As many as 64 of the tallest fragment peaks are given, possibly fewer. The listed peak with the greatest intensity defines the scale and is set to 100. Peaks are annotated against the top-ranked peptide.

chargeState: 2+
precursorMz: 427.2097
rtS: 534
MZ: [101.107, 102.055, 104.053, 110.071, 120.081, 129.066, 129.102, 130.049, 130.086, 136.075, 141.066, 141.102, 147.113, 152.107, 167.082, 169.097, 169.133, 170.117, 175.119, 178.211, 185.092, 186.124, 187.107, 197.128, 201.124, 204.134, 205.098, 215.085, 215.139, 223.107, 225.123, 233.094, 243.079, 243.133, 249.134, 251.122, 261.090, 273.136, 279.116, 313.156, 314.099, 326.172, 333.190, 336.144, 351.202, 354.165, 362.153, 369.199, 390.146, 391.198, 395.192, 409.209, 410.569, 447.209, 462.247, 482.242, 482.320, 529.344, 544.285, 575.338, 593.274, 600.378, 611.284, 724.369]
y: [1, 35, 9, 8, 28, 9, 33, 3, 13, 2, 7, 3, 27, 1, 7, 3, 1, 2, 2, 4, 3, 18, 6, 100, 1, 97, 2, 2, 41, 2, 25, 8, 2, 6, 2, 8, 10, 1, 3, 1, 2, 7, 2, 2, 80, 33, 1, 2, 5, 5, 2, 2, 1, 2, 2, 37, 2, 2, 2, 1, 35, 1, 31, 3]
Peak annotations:
mz,ion
101.107,immonium K
102.055,a1
104.053,immonium M
120.081,immonium F
129.102,y1-H2O
130.086,y1-NH3
147.113,y1
186.124,y2-H2O
187.107,y2-NH3
204.134,y2
205.098,internal FG
215.139,a2
225.123,b2-H2O
233.094,internal EM-CO
243.079,internal EM-H2O
243.133,b2
251.122,internal MF-CO
261.090,internal EM
279.116,internal MF
333.190,y3-H2O
351.202,y3
354.165,b3-H2O
482.242,y4
593.274,y5-H2O
611.284,y5
724.369,y6
Match: ELEMFGK
Assignment confidence: 0.99
Mods: none; Monoisotopic mass: 852.4051 Da; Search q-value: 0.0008; Precursor neutral mass: 852.405 Da; Order taken from the database: none

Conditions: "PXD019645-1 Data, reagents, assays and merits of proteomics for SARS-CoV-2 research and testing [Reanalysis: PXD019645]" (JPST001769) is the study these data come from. Protease for the digest: trypsin. Spectra from Orbitrap Fusion Lumos.